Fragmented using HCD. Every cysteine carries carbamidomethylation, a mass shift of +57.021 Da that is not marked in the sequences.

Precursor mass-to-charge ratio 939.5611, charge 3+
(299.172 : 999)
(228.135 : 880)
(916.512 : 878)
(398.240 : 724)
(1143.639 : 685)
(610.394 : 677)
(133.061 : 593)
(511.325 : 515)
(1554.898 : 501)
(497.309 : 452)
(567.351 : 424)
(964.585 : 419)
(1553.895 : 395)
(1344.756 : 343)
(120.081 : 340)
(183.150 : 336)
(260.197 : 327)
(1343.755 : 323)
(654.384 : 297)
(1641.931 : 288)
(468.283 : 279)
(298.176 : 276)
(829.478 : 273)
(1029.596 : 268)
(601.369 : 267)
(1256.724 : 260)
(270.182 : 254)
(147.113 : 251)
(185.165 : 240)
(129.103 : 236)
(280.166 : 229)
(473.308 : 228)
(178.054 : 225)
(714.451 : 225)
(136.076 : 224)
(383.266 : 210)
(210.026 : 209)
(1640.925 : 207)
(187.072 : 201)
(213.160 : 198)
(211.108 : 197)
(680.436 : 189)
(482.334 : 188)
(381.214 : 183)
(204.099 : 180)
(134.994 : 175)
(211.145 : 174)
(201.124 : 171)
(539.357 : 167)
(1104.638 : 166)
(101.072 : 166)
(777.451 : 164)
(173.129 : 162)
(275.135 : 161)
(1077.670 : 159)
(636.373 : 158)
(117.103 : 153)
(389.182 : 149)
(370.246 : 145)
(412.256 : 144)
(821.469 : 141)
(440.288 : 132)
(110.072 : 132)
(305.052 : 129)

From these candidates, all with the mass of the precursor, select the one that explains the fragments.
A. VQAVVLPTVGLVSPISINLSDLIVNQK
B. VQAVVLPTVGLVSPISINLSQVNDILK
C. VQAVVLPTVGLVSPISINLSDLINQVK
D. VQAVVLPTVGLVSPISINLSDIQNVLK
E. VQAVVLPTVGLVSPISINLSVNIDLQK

Result: D, VQAVVLPTVGLVSPISINLSDIQNVLK. Matched b and y ion counts: 19 for A, 18 for B, 19 for C, 21 for D and 17 for E.

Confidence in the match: almost certain
Fragment annotation:
147.113 y1
260.197 y2
473.308 y4
601.369 y5
714.451 y6
829.478 y7
916.512 y8
1029.596 y9
1143.639 y10
1256.724 y11
1343.755 y12
1553.895 y14
777.451 y14^2+
1640.925 y15
228.135 b2
299.172 b3
398.240 b4
497.309 b5
610.394 b6
964.585 b10
1077.670 b11
129.103 y1-H2O
211.108 b2-NH3
381.214 b4-NH3
370.246 a4
173.129 TV-CO internal
183.150 LP-CO internal
185.165 VL-CO internal
201.124 TV internal
211.145 LP internal
213.160 VL internal
270.182 AVV internal
280.166 PTV-H2O internal
298.176 PTV internal
383.266 AVVL internal
468.283 PTVGL internal
567.351 PTVGLV internal
101.072 Imm-Q
1344.756 y12 13C
1554.898 y14 13C
1641.931 y15 13C